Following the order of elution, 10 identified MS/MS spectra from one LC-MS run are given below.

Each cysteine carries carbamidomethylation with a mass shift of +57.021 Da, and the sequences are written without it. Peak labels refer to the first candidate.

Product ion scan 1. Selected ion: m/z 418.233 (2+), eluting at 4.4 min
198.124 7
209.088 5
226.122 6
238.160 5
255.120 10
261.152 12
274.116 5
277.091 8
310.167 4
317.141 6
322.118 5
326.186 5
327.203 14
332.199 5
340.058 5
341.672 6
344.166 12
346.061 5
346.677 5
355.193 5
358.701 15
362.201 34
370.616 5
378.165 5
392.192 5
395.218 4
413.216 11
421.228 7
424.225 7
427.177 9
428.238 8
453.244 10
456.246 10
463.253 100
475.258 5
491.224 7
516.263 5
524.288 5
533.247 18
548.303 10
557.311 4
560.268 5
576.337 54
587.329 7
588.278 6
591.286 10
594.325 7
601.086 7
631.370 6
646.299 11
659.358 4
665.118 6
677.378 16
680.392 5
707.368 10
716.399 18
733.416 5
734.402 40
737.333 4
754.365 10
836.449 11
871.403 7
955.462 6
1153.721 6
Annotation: y2 +NK (261.15), y3 +T (362.20), y4 +T (463.25), y5 +I (576.34), y6 +T (677.38), y7 +G (734.40), y7-H2O (716.40), y7-H2O 2+ (358.70), b4-H2O (355.19), b5-H2O (456.25)
Interpretation: TGTITTNK
Conf.: 99%
Chemical formula: C34H62N10O14
Monoisotopic mass: 834.4447 Da
Explained intensity: 45%
Cleavages seen: 6 of 7
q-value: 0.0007
Precursor neutral mass: 834.451 Da
Residues the ladder does not order: N7-K8

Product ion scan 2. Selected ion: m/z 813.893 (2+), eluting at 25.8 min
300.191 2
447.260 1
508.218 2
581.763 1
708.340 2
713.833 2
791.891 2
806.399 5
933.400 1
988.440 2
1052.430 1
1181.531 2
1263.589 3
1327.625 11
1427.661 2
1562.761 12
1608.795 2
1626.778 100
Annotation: y4 (508.22), y6 +SL (708.34), y9 +DDN (1052.43), y12 2+ +VFK (713.83), b3 +SIV (300.19), b4 +F (447.26), y10-H2O 2+ (581.76), y11-CH4SO (1263.59), precursor (1626.78)
Interpretation: SIVFKDDNSLGM[+15.9949]ER
Conf.: 90%
Chemical formula: C68H111N19O25S
Monoisotopic mass: 1625.7719 Da
Explained intensity: 74%
Cleavages seen: 6 of 13
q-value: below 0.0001
Protein: peptide-methionine (R)-S-oxide reductase (SAMN05444388_103255, A0A1M5KXT2)
Protein positions: 130-143
Protein's organism: Flavobacterium johnsoniae
Precursor neutral mass: 1625.771 Da
Residues the ladder does not order: S1-I2, D6-N8, S9-L10, G11-R14

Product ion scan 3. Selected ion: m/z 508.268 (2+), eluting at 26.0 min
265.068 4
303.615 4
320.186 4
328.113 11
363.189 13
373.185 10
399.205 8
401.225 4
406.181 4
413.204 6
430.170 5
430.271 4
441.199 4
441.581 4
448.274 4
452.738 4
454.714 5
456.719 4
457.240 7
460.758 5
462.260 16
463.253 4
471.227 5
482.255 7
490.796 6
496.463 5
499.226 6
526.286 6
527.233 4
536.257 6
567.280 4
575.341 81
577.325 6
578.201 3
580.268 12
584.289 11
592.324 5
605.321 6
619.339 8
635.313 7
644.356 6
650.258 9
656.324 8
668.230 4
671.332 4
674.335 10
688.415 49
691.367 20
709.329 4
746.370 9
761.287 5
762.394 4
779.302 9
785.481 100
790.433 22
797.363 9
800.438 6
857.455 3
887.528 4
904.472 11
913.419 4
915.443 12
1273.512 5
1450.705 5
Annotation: y3 +SEK (363.19), y4 +V (462.26), y5 +L (575.34), y6 +I (688.42), y7 +P (785.48), b3 +DDP (328.11), b4 +I (441.20), a4 (413.20)
Interpretation: DDPILVSEK
Conf.: 99%
Chemical formula: C44H74N10O17
Monoisotopic mass: 1014.5233 Da
Explained intensity: 44%
Cleavages seen: 5 of 8
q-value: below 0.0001
Protein: Spore maturation protein SpmA (SAMN05444388_10874, A0A1M5RAL9)
Protein positions: 39-47
Protein's organism: Flavobacterium johnsoniae
Precursor neutral mass: 1014.521 Da
Residues the ladder does not order: S7-K9

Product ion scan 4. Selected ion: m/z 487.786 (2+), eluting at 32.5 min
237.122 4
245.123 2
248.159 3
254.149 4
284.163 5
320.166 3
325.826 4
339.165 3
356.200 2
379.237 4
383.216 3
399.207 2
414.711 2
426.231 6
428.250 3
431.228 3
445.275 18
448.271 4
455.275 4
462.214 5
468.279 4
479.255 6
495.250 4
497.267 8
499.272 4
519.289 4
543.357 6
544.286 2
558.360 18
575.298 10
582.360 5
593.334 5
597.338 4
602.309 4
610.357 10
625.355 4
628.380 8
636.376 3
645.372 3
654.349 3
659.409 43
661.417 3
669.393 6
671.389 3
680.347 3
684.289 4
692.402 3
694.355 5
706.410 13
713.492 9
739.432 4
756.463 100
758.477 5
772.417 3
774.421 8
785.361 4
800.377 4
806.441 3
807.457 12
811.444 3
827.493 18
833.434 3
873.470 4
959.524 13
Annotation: y4 (445.28), y5 +I (558.36), y6 +T (659.41), y7 +P (756.46), y8 +A (827.49), y4-NH3 (428.25), y7-NH3 (739.43), b4-H2O (399.21), b8-NH3 (811.44), int PTIN (426.23), int PTINA (497.27), int PTINAL (610.36)
Interpretation: FAPTINALK
Conf.: 99%
Chemical formula: C46H75N11O12
Monoisotopic mass: 973.5597 Da
Explained intensity: 49%
Cleavages seen: 5 of 8
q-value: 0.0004
Protein: Glutamyl-tRNA reductase 1 (hemA1, A5FLE3)
Protein positions: 340-348
Protein's organism: Flavobacterium johnsoniae
Precursor neutral mass: 973.557 Da
Residues the ladder does not order: N6-K9

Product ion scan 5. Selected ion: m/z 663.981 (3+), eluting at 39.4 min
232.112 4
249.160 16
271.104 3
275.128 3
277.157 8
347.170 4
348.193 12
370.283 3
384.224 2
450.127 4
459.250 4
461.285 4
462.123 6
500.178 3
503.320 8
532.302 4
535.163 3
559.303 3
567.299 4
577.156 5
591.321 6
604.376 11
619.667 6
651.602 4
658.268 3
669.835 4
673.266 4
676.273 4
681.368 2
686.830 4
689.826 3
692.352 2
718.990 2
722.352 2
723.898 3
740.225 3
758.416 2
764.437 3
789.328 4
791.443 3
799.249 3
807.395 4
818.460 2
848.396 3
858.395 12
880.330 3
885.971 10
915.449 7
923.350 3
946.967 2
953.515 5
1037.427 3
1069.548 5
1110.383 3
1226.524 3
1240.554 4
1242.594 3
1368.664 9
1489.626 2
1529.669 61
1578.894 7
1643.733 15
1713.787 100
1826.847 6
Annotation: y4 (503.32), y5 +T (604.38), y7 +YW (953.52), y12 (1529.67), y14 +AL (1713.79), y15 +I (1826.85), b2 +YI (277.16), b3 +A (348.19), b4 +L (461.29), b9 (1037.43), y3-H2O (370.28), y14-H2O 2+ (848.40), a2 (249.16)
Interpretation: YIALCEGDDYWTDKLK
Conf.: 90%
Chemical formula: C90H132N20O29S
Monoisotopic mass: 1988.9190 Da
Explained intensity: 52%
Cleavages seen: 7 of 15
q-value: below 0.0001
Protein: Candidate beta-D-/alpha-L glycosyltransferase Glycosyltransferase family 2 (Fjoh_0318, A5FN69)
Protein positions: 95-110
Protein's organism: Flavobacterium johnsoniae
Precursor neutral mass: 1988.921 Da
Residues the ladder does not order: C5-D9, Y10-W11, D13-K16

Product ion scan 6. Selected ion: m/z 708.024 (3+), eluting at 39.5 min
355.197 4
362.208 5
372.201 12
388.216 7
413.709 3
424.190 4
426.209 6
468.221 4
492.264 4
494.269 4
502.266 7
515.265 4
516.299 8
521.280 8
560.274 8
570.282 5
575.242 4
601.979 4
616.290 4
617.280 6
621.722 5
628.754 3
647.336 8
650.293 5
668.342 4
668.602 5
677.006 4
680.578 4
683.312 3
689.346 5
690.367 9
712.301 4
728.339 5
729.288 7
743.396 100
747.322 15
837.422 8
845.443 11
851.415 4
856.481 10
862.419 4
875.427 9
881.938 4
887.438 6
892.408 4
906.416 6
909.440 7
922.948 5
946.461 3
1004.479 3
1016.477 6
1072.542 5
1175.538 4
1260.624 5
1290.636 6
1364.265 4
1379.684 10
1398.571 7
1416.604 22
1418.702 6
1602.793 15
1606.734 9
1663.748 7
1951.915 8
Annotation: y6 (743.40), y6 2+ (372.20), y7 +I (856.48), y9 +SE (1072.54), y11 +TS (1260.62), y15 (1602.79), y16 2+ +A (837.42), b3 +TLF (362.21), b9 (862.42), b14 (1379.68), b5-H2O (502.27)
Interpretation: TLFSAPGTSTSSEIPLEEQK
Conf.: 90%
Chemical formula: C92H148N22O35
Monoisotopic mass: 2121.0477 Da
Explained intensity: 37%
Cleavages seen: 7 of 19
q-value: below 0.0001
Protein: Cystathionine beta-lyase (BKM63_11720, A0A1J7BT71)
Protein positions: 345-364
Protein's organism: Flavobacterium johnsoniae
Precursor neutral mass: 2121.050 Da
Residues the ladder does not order: T1-F3, P6-S9, T10-S11, S12-E13, P15-K20

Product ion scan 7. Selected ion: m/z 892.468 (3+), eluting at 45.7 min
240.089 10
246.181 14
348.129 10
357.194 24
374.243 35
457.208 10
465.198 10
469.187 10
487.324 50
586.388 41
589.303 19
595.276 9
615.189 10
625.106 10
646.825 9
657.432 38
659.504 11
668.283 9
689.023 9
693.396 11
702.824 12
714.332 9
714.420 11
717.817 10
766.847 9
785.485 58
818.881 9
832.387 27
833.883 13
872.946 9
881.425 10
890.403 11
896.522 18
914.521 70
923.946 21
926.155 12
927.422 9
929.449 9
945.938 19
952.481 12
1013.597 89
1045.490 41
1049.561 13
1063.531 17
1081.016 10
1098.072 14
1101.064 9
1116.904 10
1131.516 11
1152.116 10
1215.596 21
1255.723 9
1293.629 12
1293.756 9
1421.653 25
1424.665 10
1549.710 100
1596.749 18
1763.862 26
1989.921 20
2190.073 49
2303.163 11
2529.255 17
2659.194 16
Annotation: y2 +VK (246.18), y3 +Q (374.24), y4 +I (487.32), y5 +V (586.39), y6 +A (657.43), y7 +Q (785.49), y8 +E (914.52), y9 +V (1013.60), y11 +EI (1255.72), y18 2+ (1049.56), b4 (465.20), b13 (1549.71), b15 2+ +IV (881.43), b16 2+ +E (945.94), b18 2+ +QA (1045.49), b21 2+ +VIQ (1215.60), b22 +V (2529.26), y8-H2O (896.52), b13-NH3 2+ (766.85)
Interpretation: VDSYIKENNLDEEIVEQAVIQVK
Conf.: 99%
Chemical formula: C117H191N29O42
Monoisotopic mass: 2674.3701 Da
Explained intensity: 52%
Cleavages seen: 13 of 22
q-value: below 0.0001
Protein: tRNA uridine 5-carboxymethylaminomethyl modification enzyme MnmG (mnmG, A5FL86)
Protein positions: 527-549
Protein's organism: Flavobacterium johnsoniae
Precursor neutral mass: 2674.382 Da
Residues the ladder does not order: V1-Y4, K6-E12

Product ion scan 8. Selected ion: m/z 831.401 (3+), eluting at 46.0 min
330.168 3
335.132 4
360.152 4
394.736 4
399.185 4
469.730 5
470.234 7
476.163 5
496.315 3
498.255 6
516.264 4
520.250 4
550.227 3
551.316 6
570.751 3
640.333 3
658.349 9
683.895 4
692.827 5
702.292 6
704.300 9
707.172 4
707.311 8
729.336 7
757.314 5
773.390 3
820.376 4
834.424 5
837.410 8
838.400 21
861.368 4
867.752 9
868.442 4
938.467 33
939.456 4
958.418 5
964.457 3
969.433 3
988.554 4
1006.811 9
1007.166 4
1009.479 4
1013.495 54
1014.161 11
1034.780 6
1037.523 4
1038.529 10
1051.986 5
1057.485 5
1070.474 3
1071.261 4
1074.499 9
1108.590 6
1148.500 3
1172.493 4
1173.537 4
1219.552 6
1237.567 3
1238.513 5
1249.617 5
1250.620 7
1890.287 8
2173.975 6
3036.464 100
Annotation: y5 (551.32), y8 +GDN (837.41), y9 +T (938.47), y9 2+ (469.73), y10 +V (1037.52), b5 (516.26), b11 (1074.50), b12 +Y (1237.57), y8-NH3 (820.38), y21-NH3 (2173.98), b4-H2O (399.19), b5-H2O (498.26), b7-H2O (640.33), b11-NH3 (1057.49), b12-H2O (1219.55)
Interpretation: VTTDVAANTSNYFAVTGDNGSLFK
Conf.: 90%
Chemical formula: C109H166N28O39
Monoisotopic mass: 2491.1867 Da
Explained intensity: 20%
Cleavages seen: 7 of 23
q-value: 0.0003
Protein: Uncharacterized conserved protein (SAMN05444388_11022, A0A1M5SJA8)
Protein positions: 198-221
Protein's organism: Flavobacterium johnsoniae
Precursor neutral mass: 2491.181 Da
Residues the ladder does not order: V1-V5, A6-N11, F13-A14, G17-N19, G20-K24

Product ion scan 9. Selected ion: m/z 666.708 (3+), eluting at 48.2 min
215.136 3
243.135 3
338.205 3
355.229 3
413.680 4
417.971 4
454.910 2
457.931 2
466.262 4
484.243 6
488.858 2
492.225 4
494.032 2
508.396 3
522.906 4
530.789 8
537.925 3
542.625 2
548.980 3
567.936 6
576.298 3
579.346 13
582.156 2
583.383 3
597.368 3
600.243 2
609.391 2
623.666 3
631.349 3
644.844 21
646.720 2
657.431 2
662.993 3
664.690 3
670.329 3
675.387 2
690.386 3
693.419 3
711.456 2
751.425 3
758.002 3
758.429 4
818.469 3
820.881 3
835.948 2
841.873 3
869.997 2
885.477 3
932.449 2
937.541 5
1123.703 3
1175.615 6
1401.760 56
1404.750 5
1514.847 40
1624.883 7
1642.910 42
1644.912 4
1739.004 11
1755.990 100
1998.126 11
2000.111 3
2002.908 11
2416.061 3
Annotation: y5 (576.30), y10 2+ (530.79), y12 2+ +LD (644.84), y13 +L (1401.76), y14 +L (1514.85), y15 +Q (1642.91), y16 +I (1755.99), b2 +EI (243.14), b5 +IQL (597.37), b15 2+ (818.47), y15-H2O (1624.88), y16-NH3 2+ (870.00), b3-H2O (338.21), b4-H2O (466.26), b5-H2O (579.35), b6-NH3 (693.42), a2 (215.14), precursor (1998.13)
Interpretation: EIIQLLLDKGADINVTDK
Conf.: 90%
Chemical formula: C88H152N22O30
Monoisotopic mass: 1997.1045 Da
Explained intensity: 67%
Cleavages seen: 8 of 17
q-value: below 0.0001
Protein: Ankyrin repeat (SAMN05444388_10891, A0A1M5RDK0)
Protein positions: 148-165
Protein's organism: Flavobacterium johnsoniae
Precursor neutral mass: 1997.102 Da
Residues the ladder does not order: E1-I2, L7-D8, K9-I13, N14-V15, T16-K18

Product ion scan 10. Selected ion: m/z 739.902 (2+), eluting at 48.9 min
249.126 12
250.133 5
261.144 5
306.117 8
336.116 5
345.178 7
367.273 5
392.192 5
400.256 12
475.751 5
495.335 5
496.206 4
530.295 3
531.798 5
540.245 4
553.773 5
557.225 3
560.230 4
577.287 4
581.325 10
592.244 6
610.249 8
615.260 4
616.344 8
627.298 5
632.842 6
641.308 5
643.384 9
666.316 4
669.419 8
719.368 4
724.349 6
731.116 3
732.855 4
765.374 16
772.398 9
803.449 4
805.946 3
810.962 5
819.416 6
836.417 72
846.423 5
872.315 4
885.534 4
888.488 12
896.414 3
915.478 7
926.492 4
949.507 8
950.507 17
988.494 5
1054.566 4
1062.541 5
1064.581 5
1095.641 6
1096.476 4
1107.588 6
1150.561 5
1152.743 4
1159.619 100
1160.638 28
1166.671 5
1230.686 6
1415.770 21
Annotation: y4 (496.21), y7 +GIV (765.37), y8 +A (836.42), y9 +I (949.51), y10 2+ +I (531.80), y11 +P (1159.62), y12 +A (1230.69), b2 +TF (249.13), b5 +API (530.30), b6 +I (643.38), y3-CH4SO (345.18), y11-CH4SO (1095.64), y12-CH4SO (1166.67)
Interpretation: TFAPIIAGIVSM[+15.9949]DK
Conf.: 99%
Chemical formula: C67H111N15O20S
Monoisotopic mass: 1477.7851 Da
Explained intensity: 44%
Cleavages seen: 7 of 13
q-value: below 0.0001
Precursor neutral mass: 1477.789 Da
Residues the ladder does not order: T1-F2, G8-V10, S11-K14

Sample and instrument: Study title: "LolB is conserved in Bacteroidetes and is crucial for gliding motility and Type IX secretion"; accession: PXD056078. The biological source of the sample is Flavobacterium johnsoniae. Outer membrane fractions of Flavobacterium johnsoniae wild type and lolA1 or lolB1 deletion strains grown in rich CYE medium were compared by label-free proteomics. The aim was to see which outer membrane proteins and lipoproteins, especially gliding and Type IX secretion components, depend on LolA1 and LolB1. Peptides were produced with trypsin as the protease. Recorded on timsTOF Pro.